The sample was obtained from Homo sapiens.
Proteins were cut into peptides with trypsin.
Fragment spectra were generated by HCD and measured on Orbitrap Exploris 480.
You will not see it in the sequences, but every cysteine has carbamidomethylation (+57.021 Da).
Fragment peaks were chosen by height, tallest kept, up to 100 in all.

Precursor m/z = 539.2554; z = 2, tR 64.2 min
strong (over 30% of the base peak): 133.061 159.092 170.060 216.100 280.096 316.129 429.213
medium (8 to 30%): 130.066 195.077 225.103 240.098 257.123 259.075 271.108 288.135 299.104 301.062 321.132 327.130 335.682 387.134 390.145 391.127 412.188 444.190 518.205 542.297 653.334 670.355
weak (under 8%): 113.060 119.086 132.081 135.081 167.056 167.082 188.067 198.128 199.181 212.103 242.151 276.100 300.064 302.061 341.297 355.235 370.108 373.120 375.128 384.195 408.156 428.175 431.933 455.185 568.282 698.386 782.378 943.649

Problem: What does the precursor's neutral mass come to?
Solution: It comes to 1076.496 Da, via (m/z − 1.00728) × 2.

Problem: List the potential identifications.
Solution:
  WELLQQM[+15.9949]N	99%

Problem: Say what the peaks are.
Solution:
m/z 133.06: y(1)
m/z 159.09: immonium W
m/z 242.15: int(LQ)
m/z 257.12: int(QQ)
m/z 276.10: int(QM[+15.9949])
m/z 280.10: y(2)
m/z 288.14: a(2)
m/z 316.13: b(2)
m/z 355.24: int(LLQ)
m/z 390.15: y(3)-H2O
m/z 391.13: y(3)-NH3
m/z 408.16: y(3)
m/z 429.21: b(3)
m/z 518.21: y(4)-H2O
m/z 542.30: b(4)
m/z 653.33: b(5)-NH3
m/z 670.36: b(5)
m/z 698.39: y(6)-CH4SO

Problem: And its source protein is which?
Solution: Keratin, type II cytoskeletal 2 epidermal (KRT2, P35908), residues 210 to 217.

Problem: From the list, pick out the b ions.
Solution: b2, b3, b4 and b5.